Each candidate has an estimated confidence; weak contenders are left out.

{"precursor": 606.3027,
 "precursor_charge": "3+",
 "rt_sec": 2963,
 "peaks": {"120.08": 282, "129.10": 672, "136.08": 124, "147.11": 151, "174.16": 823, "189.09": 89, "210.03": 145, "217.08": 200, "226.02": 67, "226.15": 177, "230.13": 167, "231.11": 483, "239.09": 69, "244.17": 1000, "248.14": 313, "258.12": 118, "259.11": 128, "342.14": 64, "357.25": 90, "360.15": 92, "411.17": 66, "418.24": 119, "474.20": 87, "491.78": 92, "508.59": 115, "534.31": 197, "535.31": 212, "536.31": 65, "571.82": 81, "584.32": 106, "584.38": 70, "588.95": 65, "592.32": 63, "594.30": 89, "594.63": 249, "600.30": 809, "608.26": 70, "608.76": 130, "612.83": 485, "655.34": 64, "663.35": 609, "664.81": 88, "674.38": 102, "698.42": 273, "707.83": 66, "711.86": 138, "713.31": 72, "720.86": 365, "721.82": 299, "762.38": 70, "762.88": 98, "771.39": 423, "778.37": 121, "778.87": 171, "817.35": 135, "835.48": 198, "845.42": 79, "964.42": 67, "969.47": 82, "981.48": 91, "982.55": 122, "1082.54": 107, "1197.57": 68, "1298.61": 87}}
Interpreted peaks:
- y1+, 147.11
- y2+, 244.17
- y3+, 357.25
- y5+, 584.38
- y6+, 698.42
- y7+, 835.48
- y7++, 418.24
- y8+, 982.55
- y8++, 491.78
- y10++, 584.32
- y11++, 612.83
- y12++, 663.35
- y13++, 720.86
- y14++, 771.39
- y1-H2O+, 129.10
- y2-H2O+, 226.15
- y13-H2O++, 711.86
- y14-H2O++, 762.38
- y14-NH3++, 762.88
- b2-H2O+, 258.12
- b2-NH3+, 259.11
- b3-NH3+, 360.15
- b4-H2O+, 474.20
- b8-H2O+, 817.35
- b9-H2O+, 964.42
- b11-H2O++, 608.26
- b12-H2O++, 664.81
- b13-H2O++, 721.82
- b14-H2O++, 778.37
- b14-NH3++, 778.87
- a2+, 248.14
- prec-H2O+++, 600.30
- internal TD-CO, 189.09
- internal TD, 217.08
- imm(F), 120.08
First choice: QFTDTGGQFHNLNLPK (very strong)
Chemical formula: C81H121N23O25; Calculated mass: 1815.8904 Da; Mass error: -2.3 ppm; Explained intensity: 67%; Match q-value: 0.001; Species: Candida albicans; Measured neutral mass: 1815.886 Da; Order taken from the database: Q1-F2, G7-Q8, L12-N13

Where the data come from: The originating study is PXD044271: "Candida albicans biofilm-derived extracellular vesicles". Sample organism: Candida albicans. Cleaved with trypsin. Mass spectrometer: Q Exactive HF.